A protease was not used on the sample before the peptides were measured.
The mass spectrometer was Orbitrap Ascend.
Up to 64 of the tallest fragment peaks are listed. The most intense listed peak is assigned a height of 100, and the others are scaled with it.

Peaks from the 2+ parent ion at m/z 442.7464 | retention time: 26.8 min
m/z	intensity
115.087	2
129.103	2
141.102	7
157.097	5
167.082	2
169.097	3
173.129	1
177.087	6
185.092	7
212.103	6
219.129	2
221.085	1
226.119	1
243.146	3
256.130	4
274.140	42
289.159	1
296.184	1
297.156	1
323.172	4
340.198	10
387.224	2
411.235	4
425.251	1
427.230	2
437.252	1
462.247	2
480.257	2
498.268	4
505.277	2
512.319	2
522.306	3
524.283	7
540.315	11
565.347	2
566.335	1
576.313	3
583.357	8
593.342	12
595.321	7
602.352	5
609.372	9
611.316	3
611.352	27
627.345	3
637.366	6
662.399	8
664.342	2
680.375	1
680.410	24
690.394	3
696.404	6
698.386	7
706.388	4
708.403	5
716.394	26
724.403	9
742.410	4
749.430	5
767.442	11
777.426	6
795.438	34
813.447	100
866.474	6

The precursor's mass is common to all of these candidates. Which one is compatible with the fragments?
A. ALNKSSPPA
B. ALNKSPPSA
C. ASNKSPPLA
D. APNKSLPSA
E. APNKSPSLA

APNKSLPSA, choice D.

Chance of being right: 0.99
Fragment matches: 141.102 is a2 | 157.097 is int(PS-CO) | 167.082 is int(PS-H2O) | 169.097 is b2 | 177.087 is y2 | 185.092 is int(PS) | 212.103 is int(PN) | 243.146 is int(NK) | 256.130 is y3-H2O | 274.140 is y3 | 340.198 is int(PNK) | 387.224 is y4 | 411.235 is b4 | 427.230 is int(PNKS) | 480.257 is b5-H2O | 498.268 is b5 | 540.315 is int(PNKSL) | 583.357 is a6 | 593.342 is b6-H2O | 602.352 is y6 | 611.352 is b6 | 637.366 is int(PNKSLP) | 680.410 is a7 | 690.394 is b7-H2O | 698.386 is y7-H2O | 708.403 is b7 | 716.394 is y7 | 767.442 is a8 | 777.426 is b8-H2O | 795.438 is b8 | 813.447 is y8